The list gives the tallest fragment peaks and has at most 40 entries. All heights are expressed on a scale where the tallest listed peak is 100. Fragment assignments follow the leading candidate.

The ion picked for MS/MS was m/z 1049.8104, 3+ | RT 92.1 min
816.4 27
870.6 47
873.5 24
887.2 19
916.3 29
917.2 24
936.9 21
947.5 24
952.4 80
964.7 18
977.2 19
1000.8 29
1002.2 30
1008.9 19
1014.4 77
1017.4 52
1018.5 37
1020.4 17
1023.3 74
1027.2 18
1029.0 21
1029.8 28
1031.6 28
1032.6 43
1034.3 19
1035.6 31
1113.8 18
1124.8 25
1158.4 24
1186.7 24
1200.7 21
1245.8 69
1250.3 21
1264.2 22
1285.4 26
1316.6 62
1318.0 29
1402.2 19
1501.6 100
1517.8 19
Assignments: y_7 = 870.6; y_10 +GC[Carbamidomethyl]I = 1200.7; y_16++ = 916.3; y_26++ = 1517.8; b_7 = 816.4; b_26++ = 1501.6
Sequence: LTEDEVEK[Acetyl]LM[Oxidation]AGQEDSNGC[Carbamidomethyl]INYEAFVK (very low); alternatively [Acetyl]-LTEDEVEKLM[Oxidation]AGQEDSNGC[Carbamidomethyl]INYEAFVK (very low)
Positional isomers that this scan does not fully resolve.
Neutral mass: 3146.409 Da

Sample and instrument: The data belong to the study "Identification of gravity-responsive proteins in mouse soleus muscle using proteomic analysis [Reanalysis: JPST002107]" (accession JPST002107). The material is from Mus musculus. Sample conditions: strain: C57BL/6J; material: soleus muscle; treatment: hypergravity. Protein cleavage by trypsin. The mass spectrometer was LTQ Orbitrap Elite. Fragment masses are of low resolution, good to about 0.5 m/z.